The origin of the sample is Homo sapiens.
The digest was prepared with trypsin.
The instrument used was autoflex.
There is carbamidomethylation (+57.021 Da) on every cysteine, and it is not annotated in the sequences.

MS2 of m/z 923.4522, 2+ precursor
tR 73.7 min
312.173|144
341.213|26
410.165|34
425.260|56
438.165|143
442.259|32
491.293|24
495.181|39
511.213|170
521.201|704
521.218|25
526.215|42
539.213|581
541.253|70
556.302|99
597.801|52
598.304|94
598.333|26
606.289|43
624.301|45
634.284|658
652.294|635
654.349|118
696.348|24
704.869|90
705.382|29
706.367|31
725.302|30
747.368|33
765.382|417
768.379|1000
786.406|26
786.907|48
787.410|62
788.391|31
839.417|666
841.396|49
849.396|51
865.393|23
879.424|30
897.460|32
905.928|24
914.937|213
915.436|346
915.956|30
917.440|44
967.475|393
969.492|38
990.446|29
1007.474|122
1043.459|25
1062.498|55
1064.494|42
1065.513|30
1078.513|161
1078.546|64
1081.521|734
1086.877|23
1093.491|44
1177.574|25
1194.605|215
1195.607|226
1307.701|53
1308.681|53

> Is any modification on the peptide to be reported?
Yes. Reportable: cyclisation to pyroglutamate on the N-terminus.

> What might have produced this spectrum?
(pyro)-QYYTLLNQAPDMLHR (confident)

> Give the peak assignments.
768.379  y6
1081.521  y9
521.201  b4-H2O
839.417  y7
634.284  b5-H2O
652.294  b5
539.213  b4
765.382  b6
967.475  y8
915.436  prec-NH3²⁺ 13C
1195.607  y10 13C
1194.605  y10
914.937  prec-NH3²⁺
1078.513  b9
312.173  y2
438.165  b3
1007.474  b8
654.349  y11²⁺
556.302  y4
704.869  y12²⁺
787.410  y13²⁺ 13C2
425.260  y3
1307.701  y11
597.801  y10²⁺
786.907  y13²⁺ 13C
624.301  a5
1064.494  y9-NH3
410.165  a3
747.368  b6-H2O
879.424  b7
990.446  b8-NH3
786.406  y13²⁺
1177.574  y10-NH3
696.348  y12-NH3²⁺